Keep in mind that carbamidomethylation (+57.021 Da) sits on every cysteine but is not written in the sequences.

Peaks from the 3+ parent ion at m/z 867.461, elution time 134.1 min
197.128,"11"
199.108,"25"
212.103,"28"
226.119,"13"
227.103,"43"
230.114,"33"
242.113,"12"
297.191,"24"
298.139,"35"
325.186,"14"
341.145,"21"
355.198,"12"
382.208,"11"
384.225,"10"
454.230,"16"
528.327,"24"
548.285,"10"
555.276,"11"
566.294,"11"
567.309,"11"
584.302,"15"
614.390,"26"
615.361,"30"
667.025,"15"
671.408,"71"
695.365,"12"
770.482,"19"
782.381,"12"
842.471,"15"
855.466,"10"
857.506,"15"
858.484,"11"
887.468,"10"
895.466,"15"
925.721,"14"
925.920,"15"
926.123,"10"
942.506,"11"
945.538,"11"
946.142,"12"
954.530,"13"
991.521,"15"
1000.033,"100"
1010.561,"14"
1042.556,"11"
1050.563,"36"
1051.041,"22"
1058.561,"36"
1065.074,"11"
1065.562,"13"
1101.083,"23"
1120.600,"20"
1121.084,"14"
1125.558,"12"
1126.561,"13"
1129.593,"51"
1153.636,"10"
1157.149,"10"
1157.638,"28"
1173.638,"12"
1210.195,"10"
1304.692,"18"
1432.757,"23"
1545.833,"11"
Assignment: AGTLGTTPQDIIQFVSENISPQKR
Confidence in the match: near certain
Calculated monoisotopic mass: 2599.3606 Da | Explained intensity: 51% | Cleavages seen: 14 of 23 | From protein: Luciferin 4-monooxygenase (NEMVEDRAFT_v1g180632, A7RPW4) | Protein positions: 481-504 | Stretches of unproven order: A1-T3, P8-Q9, D10-I11, S16-E17, N18-I19, P21-R24
Fragment annotation:
- 1000.033: y17(2+)
- 1129.593: y20(2+)
- 1058.561: y9
- 1050.563: y18(2+)
- 230.114: b3
- 615.361: y5
- 1157.638: y10
- 212.103: b3-H2O
- 199.108: internal TP
- 528.327: y4
- 1432.757: y12
- 1101.083: y19(2+)
- 341.145: internal PQD
- 1120.600: y20-H2O(2+)
- 1304.692: y11
- 454.230: internal PQDI
- 991.521: y17-NH3(2+)
- 584.302: b7-H2O
- 842.471: y7
- 1121.084: y20-NH3(2+)
- 325.186: b4-H2O
- 226.119: internal PQ
- 1545.833: y13
- 942.506: y16-H2O(2+)
- 382.208: b5-H2O
- 887.468: y15(2+)

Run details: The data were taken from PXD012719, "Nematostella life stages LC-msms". The sample derives from Nematostella vectensis. The proteins had been digested by trypsin. Instrument used: Q Exactive. Fragmentation used: HCD.